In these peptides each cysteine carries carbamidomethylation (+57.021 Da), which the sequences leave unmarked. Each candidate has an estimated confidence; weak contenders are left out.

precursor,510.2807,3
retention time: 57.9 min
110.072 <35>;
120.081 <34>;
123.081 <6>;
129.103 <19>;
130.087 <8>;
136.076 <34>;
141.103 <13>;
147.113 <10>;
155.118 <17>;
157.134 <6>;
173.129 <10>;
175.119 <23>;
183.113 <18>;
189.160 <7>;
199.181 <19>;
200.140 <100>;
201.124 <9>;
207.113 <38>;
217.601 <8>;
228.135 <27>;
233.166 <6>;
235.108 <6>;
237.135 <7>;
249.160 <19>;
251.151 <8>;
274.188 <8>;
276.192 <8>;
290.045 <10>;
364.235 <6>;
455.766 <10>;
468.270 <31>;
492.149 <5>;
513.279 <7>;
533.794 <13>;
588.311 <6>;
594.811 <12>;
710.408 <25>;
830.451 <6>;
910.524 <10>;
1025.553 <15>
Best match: NIIYDSIK[+114.0429]GHVR
Confidence: 99%
Other possibilities: none found
Formula: C67H109N21O20; Monoisotopic mass: 1527.8158 Da; Precursor mass error: +2.9 ppm; Share of listed intensity explained: 58%; Backbone bonds with an ion: 8 of 11; Source protein: Ethanolamine kinase 2 (ETNK2, Q9NVF9); Taxon: Homo sapiens
Peak identities:
110.072 → imm H
136.076 → imm Y
173.129 → internal SI-CO
175.119 → y1
183.113 → internal SI-H2O
200.140 → a2
201.124 → internal SI
228.135 → b2
237.135 → internal HV
274.188 → y2
455.766 → y7²⁺
468.270 → y4
513.279 → y8²⁺
594.811 → y9²⁺
710.408 → y5
910.524 → y7
1025.553 → y8

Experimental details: Taxon: Homo sapiens. Lysis in SDC buffer, reduction/alkylation, trypsin/LysC digestion; basic reversed-phase fractionation into 96 fractions concatenated into pools; K-ε-GG antibody diGly enrichment; nanoLC (50 cm C18) on Q Exactive HF-X, DDA Top12 HCD for library. Sample conditions: strain: U2OS; material: cells; treatment: MG132 (proteasome inhibitor); dose: 10 µM; time: 4 h; medium: DMEM with 10% fetal bovine serum; extract: diGly (K-ε-GG) antibody enrichment; fraction: pool P1. The proteins were cleaved with trypsin. The data were collected using HCD fragmentation.